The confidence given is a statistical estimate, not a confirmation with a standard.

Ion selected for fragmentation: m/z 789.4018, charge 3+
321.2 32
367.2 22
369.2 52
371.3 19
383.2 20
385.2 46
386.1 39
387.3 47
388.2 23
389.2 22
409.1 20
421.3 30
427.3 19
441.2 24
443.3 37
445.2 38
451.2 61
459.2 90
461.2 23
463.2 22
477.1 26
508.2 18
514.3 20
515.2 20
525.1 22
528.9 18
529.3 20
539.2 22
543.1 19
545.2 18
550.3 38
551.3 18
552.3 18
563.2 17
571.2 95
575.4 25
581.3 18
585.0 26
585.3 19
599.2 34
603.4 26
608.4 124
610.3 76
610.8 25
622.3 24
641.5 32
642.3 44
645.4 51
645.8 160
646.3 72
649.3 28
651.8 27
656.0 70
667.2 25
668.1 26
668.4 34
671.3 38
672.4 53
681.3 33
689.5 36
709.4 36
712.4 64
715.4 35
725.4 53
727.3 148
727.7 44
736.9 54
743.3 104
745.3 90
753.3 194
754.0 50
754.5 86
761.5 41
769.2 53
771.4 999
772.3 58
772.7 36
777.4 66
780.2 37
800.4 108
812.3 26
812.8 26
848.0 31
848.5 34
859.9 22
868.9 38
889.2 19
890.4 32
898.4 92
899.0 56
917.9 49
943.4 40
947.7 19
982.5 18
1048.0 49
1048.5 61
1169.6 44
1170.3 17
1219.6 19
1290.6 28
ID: (tmtpro)-VSEEAGEAAAAYIGATGQNPR
Posterior probability: 90%
PTMs: a TMTpro tag on the N-terminus | Molecular formula: C94[13C]7H161N27[15N]2O36 | Monoisotopic mass: 2365.1835 Da | Share of listed intensity explained: 18% | Cleavages seen: 9 of 20 | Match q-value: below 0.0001 | Protein: NTP pyrophosphohydrolase MazG putative catalytic core domain-containing protein (KY5_2578, A0A291Q7U5) | Location: 34-54
Peaks accounted for:
| m/z | ion |
|---|---|
| 514.3 | y4 |
| 571.2 | y5 |
| 672.4 | y6 |
| 743.3 | y7 |
| 800.4 | y8 |
| 745.3 | y15(2+) |
| 1219.6 | b10 |
| 1290.6 | b11 |
| 727.3 | b12(2+) |
| 898.4 | b16(2+) |
| 725.4 | y7-H2O |
| 645.8 | b11(2+) or y13(2+) |

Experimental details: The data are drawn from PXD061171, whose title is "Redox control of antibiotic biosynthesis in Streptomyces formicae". Sample source (organism): Streptomyces formicae. The sample: material: whole-cell biomass; medium: SFM agar; time: 5 days growth. For digestion, trypsin was used. The measurements used Orbitrap Eclipse as the mass spectrometer and CID for fragmentation. Fragment m/z values are accurate only to about 0.5.